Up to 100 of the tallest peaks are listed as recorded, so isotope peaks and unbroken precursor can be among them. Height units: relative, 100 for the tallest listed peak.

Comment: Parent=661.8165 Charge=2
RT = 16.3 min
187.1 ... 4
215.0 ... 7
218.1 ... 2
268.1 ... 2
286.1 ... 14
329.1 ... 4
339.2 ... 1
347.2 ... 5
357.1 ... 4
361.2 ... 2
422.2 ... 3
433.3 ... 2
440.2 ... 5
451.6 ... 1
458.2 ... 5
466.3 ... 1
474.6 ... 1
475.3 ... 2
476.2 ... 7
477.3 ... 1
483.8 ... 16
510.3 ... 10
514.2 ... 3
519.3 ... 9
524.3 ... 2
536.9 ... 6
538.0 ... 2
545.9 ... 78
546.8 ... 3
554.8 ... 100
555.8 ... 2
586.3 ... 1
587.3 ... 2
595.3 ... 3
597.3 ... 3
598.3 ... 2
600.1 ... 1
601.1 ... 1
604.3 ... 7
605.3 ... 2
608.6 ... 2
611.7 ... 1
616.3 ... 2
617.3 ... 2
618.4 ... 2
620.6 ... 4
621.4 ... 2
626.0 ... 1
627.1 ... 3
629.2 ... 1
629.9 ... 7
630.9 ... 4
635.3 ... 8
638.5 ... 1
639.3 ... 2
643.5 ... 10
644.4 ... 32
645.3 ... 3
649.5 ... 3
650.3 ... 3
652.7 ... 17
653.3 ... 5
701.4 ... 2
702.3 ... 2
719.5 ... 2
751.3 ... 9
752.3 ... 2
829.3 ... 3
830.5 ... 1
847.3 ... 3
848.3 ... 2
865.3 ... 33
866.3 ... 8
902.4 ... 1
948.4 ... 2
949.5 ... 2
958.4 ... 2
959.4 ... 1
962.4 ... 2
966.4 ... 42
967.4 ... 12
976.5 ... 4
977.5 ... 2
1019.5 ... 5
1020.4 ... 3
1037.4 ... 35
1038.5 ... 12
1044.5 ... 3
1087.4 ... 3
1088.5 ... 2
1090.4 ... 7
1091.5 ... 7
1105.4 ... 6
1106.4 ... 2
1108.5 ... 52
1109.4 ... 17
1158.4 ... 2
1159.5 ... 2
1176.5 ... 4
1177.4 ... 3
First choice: TIAATNM(+15.99)QEEAK
Probability: 99%
Competing matches: none
Modifications: oxidation on M7 | Mass error: +0.0 ppm | Cleavages seen: 10 of 11 | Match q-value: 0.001 | Measured neutral mass: 1321.618 Da | Order not shown by the fragments: T1-I2
Peak identities: a2 at 187.1, b2 at 215.0, b3 at 286.1, y3 at 347.2, b4 at 357.1, b5-H2O at 440.2, y4 at 476.2, y4 13C at 477.3, y8++ at 483.8, y9-H2O++ at 510.3, y9++ at 519.3, y10-H2O++ at 545.9, y10++ at 554.8, y5 at 604.3, y5 13C at 605.3, precursor-H2O++ at 652.7, b7-NH3 at 702.3, y6 at 751.3, y6 13C at 752.3, b8-H2O at 829.3, y7 at 865.3, y7 13C at 866.3, y8 at 966.4, y8 13C at 967.4, b9 at 976.5, b9 13C at 977.5, y9-H2O at 1019.5, y9 at 1037.4, y9 13C at 1038.5, b10-H2O at 1087.4, y10-H2O at 1090.4, y10-NH3 at 1091.5, b10 at 1105.4, b10 13C at 1106.4, y10 at 1108.5, y10 13C at 1109.4, b11-NH3 at 1159.5, b11 at 1176.5, b11 13C at 1177.4

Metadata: Proteins were proteolysed with trypsin. Instrument and fragmentation method: LTQ Orbitrap Velos, CID. MS2 resolution: low (0.5 m/z tolerance).